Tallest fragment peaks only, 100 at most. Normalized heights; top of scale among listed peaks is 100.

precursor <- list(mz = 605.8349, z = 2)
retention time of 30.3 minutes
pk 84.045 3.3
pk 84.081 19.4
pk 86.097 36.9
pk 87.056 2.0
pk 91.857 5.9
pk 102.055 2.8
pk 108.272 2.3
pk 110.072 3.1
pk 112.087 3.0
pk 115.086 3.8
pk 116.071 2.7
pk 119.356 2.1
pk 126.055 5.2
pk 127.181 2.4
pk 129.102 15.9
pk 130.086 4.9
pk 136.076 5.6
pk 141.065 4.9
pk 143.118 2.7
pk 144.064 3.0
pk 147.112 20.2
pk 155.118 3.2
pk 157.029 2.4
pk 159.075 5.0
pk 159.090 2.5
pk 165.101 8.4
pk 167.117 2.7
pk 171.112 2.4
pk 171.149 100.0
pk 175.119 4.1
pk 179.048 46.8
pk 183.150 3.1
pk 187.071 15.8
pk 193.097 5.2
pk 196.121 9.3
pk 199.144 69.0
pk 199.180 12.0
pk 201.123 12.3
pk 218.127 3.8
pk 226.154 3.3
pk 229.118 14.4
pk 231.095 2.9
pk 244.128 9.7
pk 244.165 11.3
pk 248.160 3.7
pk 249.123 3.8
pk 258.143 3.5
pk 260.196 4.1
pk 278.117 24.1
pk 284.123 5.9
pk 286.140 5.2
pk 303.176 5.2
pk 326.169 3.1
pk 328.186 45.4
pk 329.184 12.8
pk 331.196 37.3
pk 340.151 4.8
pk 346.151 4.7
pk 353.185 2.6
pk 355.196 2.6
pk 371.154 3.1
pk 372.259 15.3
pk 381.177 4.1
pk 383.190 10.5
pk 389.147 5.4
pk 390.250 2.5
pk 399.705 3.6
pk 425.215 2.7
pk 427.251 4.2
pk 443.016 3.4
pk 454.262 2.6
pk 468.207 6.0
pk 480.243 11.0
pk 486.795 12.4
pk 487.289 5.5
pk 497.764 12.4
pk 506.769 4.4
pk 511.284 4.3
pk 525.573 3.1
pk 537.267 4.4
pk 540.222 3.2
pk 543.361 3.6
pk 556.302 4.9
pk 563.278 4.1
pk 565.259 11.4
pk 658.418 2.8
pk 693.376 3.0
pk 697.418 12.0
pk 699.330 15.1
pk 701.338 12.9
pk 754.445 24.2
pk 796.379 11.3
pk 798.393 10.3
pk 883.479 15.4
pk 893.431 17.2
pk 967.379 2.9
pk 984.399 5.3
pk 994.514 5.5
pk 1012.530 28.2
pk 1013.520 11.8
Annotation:
- 147.11: y1
- 244.17: y2
- 372.26: y3
- 487.29: y4
- 697.42: y6
- 754.45: y7
- 883.48: y8
- 1012.53: y9
- 506.77: y9 2+
- 556.30: y10 2+
- 199.14: b2
- 328.19: b3
- 129.10: y1-H2O
- 130.09: y1-NH3
- 226.15: y2-H2O
- 994.51: y9-H2O
- 497.76: y9-H2O 2+
- 171.15: a2
- 159.08: int. EG-CO
- 187.07: int. EG
- 201.12: int. VE-CO
- 229.12: int. VE
- 244.13: int. DK
- 284.12: int. EGP
- 326.17: int. PID
- 383.19: int. GPID
- 454.26: int. PIDK
- 84.05: imm E-H2O
- 84.08: imm K-NH3
- 86.10: imm L/I
- 102.06: imm E
Putative peptide: VVEEGPIDKPK (0.99)
Monoisotopic mass: 1209.6605 Da | Mass error: -4.3 ppm | Share of listed intensity explained: 54% | Backbone bonds with an ion: 9 of 10 | Source protein: Glycylpeptide N-tetradecanoyltransferase (NMT1, P14743) | Position in protein: 53-63

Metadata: The sample was obtained from Saccharomyces cerevisiae. Yeast tryptic digest (200 ng) spiked with six protein digests; reduced, iodoacetamide-alkylated, trypsin digested; 110 min C18 nanoLC gradient on Easy-nLC 1000; Q Exactive DDA top-10 HCD, profile mode. Sample details: strain: S288c (ATCC 204508); material: tryptic digest of whole cells with spiked-in protein digests; spike-in mixture: sample 1. enzyme=trypsin. The instrument was Q Exactive, and the fragmentation method was HCD.